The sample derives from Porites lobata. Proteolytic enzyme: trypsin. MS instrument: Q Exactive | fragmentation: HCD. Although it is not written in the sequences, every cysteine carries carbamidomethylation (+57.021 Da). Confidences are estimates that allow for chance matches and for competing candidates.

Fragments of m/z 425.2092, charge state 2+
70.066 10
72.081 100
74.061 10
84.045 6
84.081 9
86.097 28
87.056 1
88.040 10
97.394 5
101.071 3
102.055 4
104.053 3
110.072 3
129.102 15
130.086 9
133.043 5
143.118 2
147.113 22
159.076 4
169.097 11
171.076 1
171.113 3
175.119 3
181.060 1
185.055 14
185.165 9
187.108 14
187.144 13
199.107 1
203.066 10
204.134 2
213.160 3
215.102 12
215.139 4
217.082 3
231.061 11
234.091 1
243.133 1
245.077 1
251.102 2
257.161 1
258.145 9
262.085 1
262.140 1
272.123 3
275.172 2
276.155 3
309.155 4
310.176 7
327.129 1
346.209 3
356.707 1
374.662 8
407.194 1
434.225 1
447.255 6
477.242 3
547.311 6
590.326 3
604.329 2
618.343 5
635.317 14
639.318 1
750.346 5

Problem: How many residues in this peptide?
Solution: 8 amino acid residues.

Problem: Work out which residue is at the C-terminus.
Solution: It is lysine (K).

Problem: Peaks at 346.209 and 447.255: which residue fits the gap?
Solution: The residue matching the gap of 101.046 is threonine (T), residue mass 101.048.

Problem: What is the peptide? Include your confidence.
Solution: VDGMTAQK, firm, 99%

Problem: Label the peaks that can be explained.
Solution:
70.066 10 unknown
72.081 100 V immonium
74.061 10 T immonium
84.045 6 Q-NH3 immonium
84.081 9 K-NH3 immonium
86.097 28 unknown
87.056 1 unknown
88.040 10 D immonium
97.394 5 unknown
101.071 3 Q immonium
102.055 4 unknown
104.053 3 M immonium
110.072 3 unknown
129.102 15 y1-H2O
130.086 9 y1-NH3
133.043 5 unknown
143.118 2 unknown
147.113 22 y1
159.076 4 unknown
169.097 11 unknown
171.076 1 unknown
171.113 3 unknown
175.119 3 unknown
181.060 1 unknown
185.055 14 unknown
185.165 9 unknown
187.108 14 a2
187.144 13 unknown
199.107 1 unknown
203.066 10 unknown
204.134 2 unknown
213.160 3 unknown
215.102 12 b2
215.139 4 unknown
217.082 3 unknown
231.061 11 unknown
234.091 1 unknown
243.133 1 unknown
245.077 1 unknown
251.102 2 unknown
257.161 1 y2-H2O
258.145 9 y2-NH3
262.085 1 unknown
262.140 1 unknown
272.123 3 b3
275.172 2 y2
276.155 3 unknown
309.155 4 y6-H2O^2+
310.176 7 unknown
327.129 1 unknown
346.209 3 y3
356.707 1 unknown
374.662 8 unknown
407.194 1 unknown
434.225 1 unknown
447.255 6 y4
477.242 3 unknown
547.311 6 unknown
590.326 3 unknown
604.329 2 unknown
618.343 5 unknown
635.317 14 y6
639.318 1 unknown
750.346 5 y7

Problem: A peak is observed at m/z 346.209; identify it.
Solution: That peak, m/z 346.209, is y3: the last 3 residues (AQK), charge 1+.

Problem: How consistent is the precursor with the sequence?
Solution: Theory gives m/z 425.2104; the error is then -2.8 ppm.

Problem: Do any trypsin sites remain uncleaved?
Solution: The peptide contains none.